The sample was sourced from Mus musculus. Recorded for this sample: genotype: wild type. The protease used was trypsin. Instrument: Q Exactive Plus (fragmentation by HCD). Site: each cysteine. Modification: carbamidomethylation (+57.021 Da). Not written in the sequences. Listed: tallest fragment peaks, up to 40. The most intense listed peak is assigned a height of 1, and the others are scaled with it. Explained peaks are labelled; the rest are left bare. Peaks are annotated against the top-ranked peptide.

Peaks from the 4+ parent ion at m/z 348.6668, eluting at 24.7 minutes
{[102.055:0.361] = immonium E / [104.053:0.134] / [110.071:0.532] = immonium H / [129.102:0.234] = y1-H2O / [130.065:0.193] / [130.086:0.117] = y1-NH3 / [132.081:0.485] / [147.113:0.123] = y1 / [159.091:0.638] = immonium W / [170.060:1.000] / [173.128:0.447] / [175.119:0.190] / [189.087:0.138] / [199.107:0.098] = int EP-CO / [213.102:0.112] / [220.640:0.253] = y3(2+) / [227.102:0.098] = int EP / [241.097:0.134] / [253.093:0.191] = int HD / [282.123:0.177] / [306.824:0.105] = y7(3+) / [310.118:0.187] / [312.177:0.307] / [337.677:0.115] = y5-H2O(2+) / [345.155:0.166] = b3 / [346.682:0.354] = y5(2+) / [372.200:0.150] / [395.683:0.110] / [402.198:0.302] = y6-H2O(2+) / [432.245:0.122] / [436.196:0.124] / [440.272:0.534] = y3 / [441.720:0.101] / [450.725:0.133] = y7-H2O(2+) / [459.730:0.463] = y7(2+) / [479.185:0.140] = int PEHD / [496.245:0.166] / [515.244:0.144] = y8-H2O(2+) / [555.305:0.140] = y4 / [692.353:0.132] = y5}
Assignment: WASEPEHDHRK
Estimated confidence: very high, 99%
Mods: none; Precursor mass error: +0.2 ppm; Matched intensity: 56%; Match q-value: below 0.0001; Protein match: Cytochrome c1, heme protein, mitochondrial (Cyc1, Q9D0M3); Position in protein: 276-286; Neutral mass: 1390.638 Da